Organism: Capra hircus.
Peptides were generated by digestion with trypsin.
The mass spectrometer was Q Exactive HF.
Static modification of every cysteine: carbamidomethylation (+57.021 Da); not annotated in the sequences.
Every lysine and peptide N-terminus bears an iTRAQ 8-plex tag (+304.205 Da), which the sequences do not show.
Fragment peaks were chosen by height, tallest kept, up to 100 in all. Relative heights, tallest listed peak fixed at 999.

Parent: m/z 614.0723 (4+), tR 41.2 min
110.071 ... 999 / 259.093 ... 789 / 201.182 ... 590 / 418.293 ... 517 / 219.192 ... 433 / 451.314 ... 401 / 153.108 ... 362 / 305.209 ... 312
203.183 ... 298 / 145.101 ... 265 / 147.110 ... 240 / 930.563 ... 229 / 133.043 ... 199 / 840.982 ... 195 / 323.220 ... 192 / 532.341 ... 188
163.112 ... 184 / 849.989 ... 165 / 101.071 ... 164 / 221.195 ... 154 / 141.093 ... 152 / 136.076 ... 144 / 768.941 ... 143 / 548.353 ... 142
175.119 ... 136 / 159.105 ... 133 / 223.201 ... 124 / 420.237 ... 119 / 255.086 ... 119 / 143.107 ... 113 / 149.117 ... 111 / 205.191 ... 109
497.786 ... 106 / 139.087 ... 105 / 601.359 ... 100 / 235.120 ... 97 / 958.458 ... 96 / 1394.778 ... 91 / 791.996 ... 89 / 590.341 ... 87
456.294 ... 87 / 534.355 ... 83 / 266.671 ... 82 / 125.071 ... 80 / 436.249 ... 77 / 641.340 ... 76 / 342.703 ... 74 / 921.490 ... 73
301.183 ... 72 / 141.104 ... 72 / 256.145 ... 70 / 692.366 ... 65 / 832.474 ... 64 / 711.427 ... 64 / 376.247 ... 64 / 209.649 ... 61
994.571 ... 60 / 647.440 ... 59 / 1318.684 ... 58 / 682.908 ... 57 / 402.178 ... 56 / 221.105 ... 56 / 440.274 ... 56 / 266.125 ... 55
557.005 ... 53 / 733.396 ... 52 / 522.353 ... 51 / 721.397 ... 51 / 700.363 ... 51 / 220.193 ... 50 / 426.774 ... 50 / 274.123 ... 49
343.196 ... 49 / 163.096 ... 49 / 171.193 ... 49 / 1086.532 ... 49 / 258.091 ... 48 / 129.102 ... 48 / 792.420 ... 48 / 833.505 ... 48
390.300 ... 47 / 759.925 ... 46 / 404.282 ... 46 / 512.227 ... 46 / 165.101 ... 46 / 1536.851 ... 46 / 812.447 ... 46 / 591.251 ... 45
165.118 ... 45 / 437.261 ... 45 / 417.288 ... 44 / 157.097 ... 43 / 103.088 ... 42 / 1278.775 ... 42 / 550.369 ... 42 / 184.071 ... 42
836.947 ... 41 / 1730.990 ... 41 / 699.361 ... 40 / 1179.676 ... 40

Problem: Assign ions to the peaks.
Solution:
101.07 → immonium Q
110.07 → immonium H
133.04 → immonium C(cam)
305.21 → cleaved tag
390.30 → a1
402.18 → int QCL
418.29 → b1
451.31 → y1
497.79 → y5++
532.34 → b2
534.36 → y2-CH4SO
647.44 → y3-CH4SO
692.37 → b3
711.43 → y3
921.49 → b5
930.56 → y5-CH4SO
994.57 → y5

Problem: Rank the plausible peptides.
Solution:
- LNCTQCLQHPWLM[Oxidation]K [98%]

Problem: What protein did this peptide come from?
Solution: Myosin light chain kinase, smooth muscle (MYLK, A0A452ET89), residues 1679 to 1692.

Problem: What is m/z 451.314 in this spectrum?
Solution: The ion y1 gives the peak at m/z 451.314; it corresponds to the last residue (K), charge 1+.

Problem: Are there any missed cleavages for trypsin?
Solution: No, none.